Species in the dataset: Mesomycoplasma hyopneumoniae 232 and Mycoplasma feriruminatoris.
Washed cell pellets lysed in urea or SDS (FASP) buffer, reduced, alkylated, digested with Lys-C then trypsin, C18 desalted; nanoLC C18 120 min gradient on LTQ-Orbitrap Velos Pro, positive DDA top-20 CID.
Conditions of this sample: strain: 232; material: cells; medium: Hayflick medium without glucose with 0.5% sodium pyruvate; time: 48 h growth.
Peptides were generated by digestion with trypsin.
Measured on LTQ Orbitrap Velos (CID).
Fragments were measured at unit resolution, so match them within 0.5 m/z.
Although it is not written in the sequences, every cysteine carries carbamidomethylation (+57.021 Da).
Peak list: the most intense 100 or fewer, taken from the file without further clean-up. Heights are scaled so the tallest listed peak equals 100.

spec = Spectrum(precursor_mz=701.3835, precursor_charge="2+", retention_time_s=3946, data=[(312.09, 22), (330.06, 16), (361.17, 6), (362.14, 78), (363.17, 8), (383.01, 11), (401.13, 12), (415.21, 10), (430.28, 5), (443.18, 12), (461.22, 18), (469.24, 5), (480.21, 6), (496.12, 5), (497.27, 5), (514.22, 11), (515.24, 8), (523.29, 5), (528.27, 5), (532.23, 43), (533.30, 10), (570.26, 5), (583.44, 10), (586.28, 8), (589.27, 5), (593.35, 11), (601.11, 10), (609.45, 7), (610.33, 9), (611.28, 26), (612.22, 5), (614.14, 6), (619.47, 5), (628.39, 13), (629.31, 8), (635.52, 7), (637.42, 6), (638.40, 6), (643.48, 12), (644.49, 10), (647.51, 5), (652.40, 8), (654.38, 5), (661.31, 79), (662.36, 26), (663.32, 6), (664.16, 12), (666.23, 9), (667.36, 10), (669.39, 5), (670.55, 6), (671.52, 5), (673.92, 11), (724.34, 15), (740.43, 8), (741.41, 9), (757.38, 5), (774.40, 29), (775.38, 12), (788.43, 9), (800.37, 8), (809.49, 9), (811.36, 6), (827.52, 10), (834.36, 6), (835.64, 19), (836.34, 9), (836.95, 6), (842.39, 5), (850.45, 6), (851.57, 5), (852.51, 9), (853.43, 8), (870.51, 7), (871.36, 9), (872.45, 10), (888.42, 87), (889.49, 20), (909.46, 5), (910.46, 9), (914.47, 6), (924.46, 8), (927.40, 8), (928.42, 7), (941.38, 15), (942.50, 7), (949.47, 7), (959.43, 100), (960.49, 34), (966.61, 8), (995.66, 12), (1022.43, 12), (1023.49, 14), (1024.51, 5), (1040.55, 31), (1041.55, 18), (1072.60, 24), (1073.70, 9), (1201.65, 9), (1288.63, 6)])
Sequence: ISEIANLEAVSQK (99%)
PTMs: none; Precursor error: +1.0 ppm; Bonds covered: 10 of 12; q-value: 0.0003; Protein: Cytosine-specific methyltransferase (mhp633, Q5ZZS4); Species: Mesomycoplasma hyopneumoniae; Neutral mass: 1400.752 Da; Stretches of unproven order: S11-K13
Peak identities:
  362.14 y3
  461.22 y4
  532.23 y5
  661.31 y6
  774.40 y7
  888.42 y8
  959.43 y9
  480.21 y9++
  1072.60 y10
  1201.65 y11
  1288.63 y12
  330.06 b3
  443.18 b4
  514.22 b5
  628.39 b6
  741.41 b7
  941.38 b9
  1040.55 b10
  757.38 y7-NH3
  871.36 y8-NH3
  312.09 b3-H2O
  610.33 b6-H2O
  611.28 b6-NH3
  724.34 b7-NH3
  924.46 b9-NH3
  1022.43 b10-H2O
  1023.49 b10-NH3
  415.21 a4
  842.39 a8
  363.17 y3 iso1
  533.30 y5 iso1
  612.22 b6-NH3 iso1
  662.36 y6 iso1
  775.38 y7 iso1
  889.49 y8 iso1
  960.49 y9 iso1
  1024.51 b10-NH3 iso1
  1041.55 b10 iso1
  1073.70 y10 iso1